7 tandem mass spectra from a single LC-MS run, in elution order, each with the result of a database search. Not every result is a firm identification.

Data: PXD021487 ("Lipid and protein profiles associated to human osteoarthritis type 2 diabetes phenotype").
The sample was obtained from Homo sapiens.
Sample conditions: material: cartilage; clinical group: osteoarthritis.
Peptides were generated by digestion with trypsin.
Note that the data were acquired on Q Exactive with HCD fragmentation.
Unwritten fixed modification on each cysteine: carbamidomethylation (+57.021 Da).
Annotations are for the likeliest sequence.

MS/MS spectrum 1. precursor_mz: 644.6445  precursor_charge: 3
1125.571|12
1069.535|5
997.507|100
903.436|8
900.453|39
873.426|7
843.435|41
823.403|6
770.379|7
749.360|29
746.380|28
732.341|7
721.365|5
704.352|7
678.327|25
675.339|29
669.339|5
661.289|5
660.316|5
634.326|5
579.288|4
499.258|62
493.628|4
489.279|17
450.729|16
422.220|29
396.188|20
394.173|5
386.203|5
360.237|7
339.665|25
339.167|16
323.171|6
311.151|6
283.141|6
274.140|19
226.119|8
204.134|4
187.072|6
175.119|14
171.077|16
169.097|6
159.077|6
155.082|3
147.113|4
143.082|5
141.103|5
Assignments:
175.12,y1 +R
360.24,y3 +GK
489.28,y4 +E
675.34,y6 +GE
746.38,y7 +A
843.44,y8 +P
422.22,y8++
900.45,y9 +G
450.73,y9++
997.51,y10 +P
499.26,y10++
1125.57,y12 +GA
704.35,y15++ +GPQ
873.43,y19++
187.07,b2 +GE
661.29,b8-H2O
159.08,a2
141.10,PA-CO internal
143.08,P[Oxidation]G-CO internal
155.08,GP internal
169.10,PA internal
171.08,P[Oxidation]G internal
226.12,PQ internal
283.14,GPQ internal
323.17,PAGP internal
339.17,P[Oxidation]GPA internal
396.19,P[Oxidation]GPAG internal
Peptide: GEP[Oxidation]GPAGPQGAPGPAGEEGKR
Probability: 70%
Lower-ranked matches: something unlisted (prob. 30%)

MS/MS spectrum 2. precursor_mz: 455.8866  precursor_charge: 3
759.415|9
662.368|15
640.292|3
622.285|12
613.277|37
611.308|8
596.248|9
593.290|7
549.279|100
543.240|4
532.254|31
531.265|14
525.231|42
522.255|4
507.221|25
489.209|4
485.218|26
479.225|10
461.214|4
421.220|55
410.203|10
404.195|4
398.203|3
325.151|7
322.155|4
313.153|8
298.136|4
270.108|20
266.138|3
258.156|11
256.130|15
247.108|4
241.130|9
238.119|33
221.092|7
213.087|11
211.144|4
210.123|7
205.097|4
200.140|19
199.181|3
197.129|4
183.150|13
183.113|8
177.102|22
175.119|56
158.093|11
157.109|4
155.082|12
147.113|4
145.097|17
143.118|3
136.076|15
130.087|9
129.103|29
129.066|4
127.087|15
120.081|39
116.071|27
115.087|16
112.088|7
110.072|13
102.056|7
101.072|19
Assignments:
175.12,y1 +R
322.16,y2 +M[Oxidation]
485.22,y3 +Y
613.28,y4 +Q
543.24,b5
640.29,b6 +P
157.11,y1-H2O
158.09,y1-NH3
258.16,y2-CH4SO
421.22,y3-CH4SO
549.28,y4-CH4SO
596.25,y4-NH3
759.42,y6-CH4SO
461.21,y7-NH3++
298.14,b3-NH3
410.20,b4-H2O
525.23,b5-H2O
622.29,b6-H2O
102.06,a1
101.07,imm(Q)
112.09,imm(R-NH3)
136.08,imm(Y)
Peptide: EKGP[Oxidation]DPLQYM[Oxidation]R
Probability: 30%
Lower-ranked matches: something unlisted (prob. 70%)

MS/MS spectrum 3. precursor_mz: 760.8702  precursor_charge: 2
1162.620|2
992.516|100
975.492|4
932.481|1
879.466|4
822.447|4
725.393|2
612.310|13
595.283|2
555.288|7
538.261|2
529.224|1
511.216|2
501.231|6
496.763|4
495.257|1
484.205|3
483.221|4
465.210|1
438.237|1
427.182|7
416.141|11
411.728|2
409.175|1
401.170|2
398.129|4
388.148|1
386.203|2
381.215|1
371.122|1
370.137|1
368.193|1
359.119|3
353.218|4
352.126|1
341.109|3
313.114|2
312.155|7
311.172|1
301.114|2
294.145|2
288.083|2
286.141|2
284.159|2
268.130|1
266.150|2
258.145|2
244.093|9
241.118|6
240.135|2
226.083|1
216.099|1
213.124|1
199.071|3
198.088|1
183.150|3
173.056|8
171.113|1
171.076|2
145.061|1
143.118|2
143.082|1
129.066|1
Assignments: none
Peptide: not identified

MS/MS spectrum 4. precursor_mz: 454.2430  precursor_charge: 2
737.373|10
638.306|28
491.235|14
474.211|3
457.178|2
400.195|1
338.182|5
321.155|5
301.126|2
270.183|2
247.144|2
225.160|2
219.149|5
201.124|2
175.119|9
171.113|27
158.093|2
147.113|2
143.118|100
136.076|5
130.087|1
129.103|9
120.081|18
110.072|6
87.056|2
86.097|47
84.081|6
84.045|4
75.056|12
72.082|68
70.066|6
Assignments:
175.12,y1 +R
338.18,y2 +Y
491.24,y3 +H[Oxidation]
638.31,y4 +F
737.37,y5 +V
171.11,b2 +GI
270.18,b3 +V
158.09,y1-NH3
321.16,y2-NH3
474.21,y3-NH3
143.12,a2
219.15,VF-CO internal
247.14,VF internal
400.20,VFH[Oxidation] internal
72.08,imm(V)
86.10,imm(L/I)
110.07,imm(H)
120.08,imm(F)
136.08,imm(Y)
Peptide: GIVFH[Oxidation]YR
Probability: 90%
Lower-ranked matches: none
Backbone bonds with an ion: 5 of 6
Protein: Aggrecan core protein (ACAN, P16112)
Location: 152-158

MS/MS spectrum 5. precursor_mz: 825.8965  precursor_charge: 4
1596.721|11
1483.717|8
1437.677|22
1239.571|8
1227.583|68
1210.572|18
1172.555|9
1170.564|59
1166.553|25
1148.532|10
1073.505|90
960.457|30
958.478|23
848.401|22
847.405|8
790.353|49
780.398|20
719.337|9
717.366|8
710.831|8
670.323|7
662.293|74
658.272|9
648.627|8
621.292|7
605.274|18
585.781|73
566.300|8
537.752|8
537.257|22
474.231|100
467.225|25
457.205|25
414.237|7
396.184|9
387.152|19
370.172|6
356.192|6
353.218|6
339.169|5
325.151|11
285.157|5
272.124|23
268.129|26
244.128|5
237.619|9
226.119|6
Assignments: none
Peptide: unknown

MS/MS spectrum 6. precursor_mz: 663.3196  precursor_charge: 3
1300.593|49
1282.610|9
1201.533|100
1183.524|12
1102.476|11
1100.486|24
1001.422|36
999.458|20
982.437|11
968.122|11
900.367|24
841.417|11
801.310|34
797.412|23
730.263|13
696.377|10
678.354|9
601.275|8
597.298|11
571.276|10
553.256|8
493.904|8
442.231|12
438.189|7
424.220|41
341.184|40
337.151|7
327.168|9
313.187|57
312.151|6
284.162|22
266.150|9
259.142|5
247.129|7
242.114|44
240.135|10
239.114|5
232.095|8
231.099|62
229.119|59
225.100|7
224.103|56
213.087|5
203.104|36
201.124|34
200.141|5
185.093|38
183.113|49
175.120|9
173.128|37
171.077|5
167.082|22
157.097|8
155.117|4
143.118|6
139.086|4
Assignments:
247.13,y2 +EV
201.12,b2 +VT
696.38,b7
797.41,b8 +T
999.46,b10 +SD
1201.53,b12 +SD
601.28,b12++
1300.59,b13 +V
229.12,y2-H2O
183.11,b2-H2O
284.16,b3-H2O
678.35,b7-H2O
1183.52,b12-H2O
1282.61,b13-H2O
173.13,a2
224.10,PSG-H2O internal
242.11,PSG internal
341.18,VPSG internal
442.23,PSGVT internal
571.28,PSGVTE internal
Peptide: VTTVASHTSDSDVPSGVTEV
Probability: 90%
Lower-ranked matches: none
Backbone bonds with an ion: 7 of 19
Protein: Clusterin (CLU, P10909)
Location: 386-405

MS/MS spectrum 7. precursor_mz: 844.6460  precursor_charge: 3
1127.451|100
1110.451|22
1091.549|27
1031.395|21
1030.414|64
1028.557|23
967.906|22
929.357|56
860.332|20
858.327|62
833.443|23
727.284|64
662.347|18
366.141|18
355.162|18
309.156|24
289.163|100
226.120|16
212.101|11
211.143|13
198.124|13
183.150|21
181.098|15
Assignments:
289.16,y2 +NR
727.28,y5 +YCD
858.33,y6 +M
929.36,y7 +A
1030.41,y8 +T
1127.45,y9 +P
1110.45,y9-NH3
198.12,PQ-CO internal
226.12,PQ internal
309.16,PPN internal
355.16,PQE internal
Peptide: CPQECDCPPNFPTAMYCDNR
Probability: 90%
Lower-ranked matches: none
Backbone bonds with an ion: 6 of 19
Protein: Fibromodulin (FMOD, Q06828)
Location: 76-95